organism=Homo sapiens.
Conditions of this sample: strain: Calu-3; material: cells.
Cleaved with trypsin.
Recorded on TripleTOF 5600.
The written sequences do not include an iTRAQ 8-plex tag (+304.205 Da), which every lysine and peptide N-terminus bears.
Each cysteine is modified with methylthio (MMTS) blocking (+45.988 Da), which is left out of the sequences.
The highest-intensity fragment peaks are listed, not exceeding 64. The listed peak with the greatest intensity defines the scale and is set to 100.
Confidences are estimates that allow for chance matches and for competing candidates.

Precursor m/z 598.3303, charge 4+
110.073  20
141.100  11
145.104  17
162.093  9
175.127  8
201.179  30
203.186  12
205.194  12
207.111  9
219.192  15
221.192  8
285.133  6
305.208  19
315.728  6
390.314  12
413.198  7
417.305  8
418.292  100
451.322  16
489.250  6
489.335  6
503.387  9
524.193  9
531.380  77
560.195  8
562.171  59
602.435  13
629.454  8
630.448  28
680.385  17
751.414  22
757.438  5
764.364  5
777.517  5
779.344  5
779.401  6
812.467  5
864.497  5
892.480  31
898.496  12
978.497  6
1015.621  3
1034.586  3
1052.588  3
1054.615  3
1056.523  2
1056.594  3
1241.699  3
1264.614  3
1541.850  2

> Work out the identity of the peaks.
y1 at 451.322; y4 at 680.385; y5 at 751.414; y6 at 898.496; b1 at 418.292; b2 at 531.380; b3 at 630.448; b4 at 777.517; y16-NH3^2+ at 978.497; a2 at 503.387; int(FH) at 285.133; imm H at 110.073

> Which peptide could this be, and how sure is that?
{"LLVFSTDAGFHFAGDGK": 0.99}